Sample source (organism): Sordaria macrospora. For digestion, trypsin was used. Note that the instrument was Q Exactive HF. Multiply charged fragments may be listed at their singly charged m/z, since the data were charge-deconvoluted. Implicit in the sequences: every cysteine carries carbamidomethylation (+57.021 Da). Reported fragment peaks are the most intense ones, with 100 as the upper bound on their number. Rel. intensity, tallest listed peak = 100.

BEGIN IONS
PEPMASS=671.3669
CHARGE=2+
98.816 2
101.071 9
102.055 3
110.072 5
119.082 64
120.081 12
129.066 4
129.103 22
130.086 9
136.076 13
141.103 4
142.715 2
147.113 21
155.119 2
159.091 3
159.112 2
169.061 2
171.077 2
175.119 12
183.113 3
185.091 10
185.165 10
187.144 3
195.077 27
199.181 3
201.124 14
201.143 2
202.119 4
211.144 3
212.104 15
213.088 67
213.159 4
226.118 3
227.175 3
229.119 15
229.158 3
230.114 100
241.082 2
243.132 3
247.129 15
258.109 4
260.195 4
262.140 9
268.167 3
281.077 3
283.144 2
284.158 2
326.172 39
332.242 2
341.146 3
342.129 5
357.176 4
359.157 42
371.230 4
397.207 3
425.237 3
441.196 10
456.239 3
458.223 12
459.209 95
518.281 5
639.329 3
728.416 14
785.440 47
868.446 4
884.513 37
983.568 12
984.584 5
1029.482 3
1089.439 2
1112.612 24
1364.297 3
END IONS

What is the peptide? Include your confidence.
TQEVVGPLEELK (99%)

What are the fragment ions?
101.071 imm(Q), 102.055 imm(E), 129.103 y1-18, 130.086 y1-17, 147.113 y1, 201.124 internal EV-28, 202.119 a2, 211.144 internal PL, 212.104 b2-18, 213.088 b2-17, 229.119 internal EV, 230.114 b2, 243.132 internal LE, 258.109 internal QE, 260.195 y2, 268.167 internal GPL, 341.146 b3-18, 342.129 b3-17, 357.176 internal QEV, 359.157 b3, 371.230 y3-18, 397.207 internal GPLE, 441.196 b4-17, 458.223 b4, 518.281 y4, 728.416 y6, 785.440 y7, 884.513 y8, 983.568 y9, 1112.612 y10

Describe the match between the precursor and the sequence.
Error in ppm: +0.4 (calculated m/z 671.3666).

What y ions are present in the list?
y1, y2, y4, y6, y7, y8, y9 and y10.